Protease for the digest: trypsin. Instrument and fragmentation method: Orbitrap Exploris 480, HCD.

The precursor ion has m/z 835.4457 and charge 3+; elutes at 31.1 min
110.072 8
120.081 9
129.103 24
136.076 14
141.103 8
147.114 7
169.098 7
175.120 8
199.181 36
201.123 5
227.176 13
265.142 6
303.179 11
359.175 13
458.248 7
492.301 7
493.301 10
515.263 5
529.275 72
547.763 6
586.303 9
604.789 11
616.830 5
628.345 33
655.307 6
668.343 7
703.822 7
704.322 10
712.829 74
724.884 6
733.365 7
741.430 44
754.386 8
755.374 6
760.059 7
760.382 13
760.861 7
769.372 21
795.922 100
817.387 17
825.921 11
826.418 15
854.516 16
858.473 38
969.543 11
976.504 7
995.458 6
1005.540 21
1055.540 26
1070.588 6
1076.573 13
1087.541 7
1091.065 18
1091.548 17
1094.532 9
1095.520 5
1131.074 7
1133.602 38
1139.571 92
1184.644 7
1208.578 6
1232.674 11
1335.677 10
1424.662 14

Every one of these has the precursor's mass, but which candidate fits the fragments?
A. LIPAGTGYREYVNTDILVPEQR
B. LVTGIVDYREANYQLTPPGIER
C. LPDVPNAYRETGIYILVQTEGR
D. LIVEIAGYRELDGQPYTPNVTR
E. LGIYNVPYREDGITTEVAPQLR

A, LIPAGTGYREYVNTDILVPEQR.

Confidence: confident
Explained peaks: 529.28 is y4, 741.43 is y6, 199.18 is a2, 628.35 is y5, 1055.54 is y18++, 1091.07 is y19++, 854.52 is y7, 826.42 is b15++ M+1, 136.08 is imm Y, 227.18 is b2, 969.54 is y8, 825.92 is b15++, 303.18 is y2, 175.12 is y1, 141.10 is internal-PA-CO, 169.10 is internal-PA, 976.50 is y16++, 760.06 is y20+++, 1131.07 is y20-NH3++, 1184.64 is y10, 1070.59 is y9, 265.14 is y4++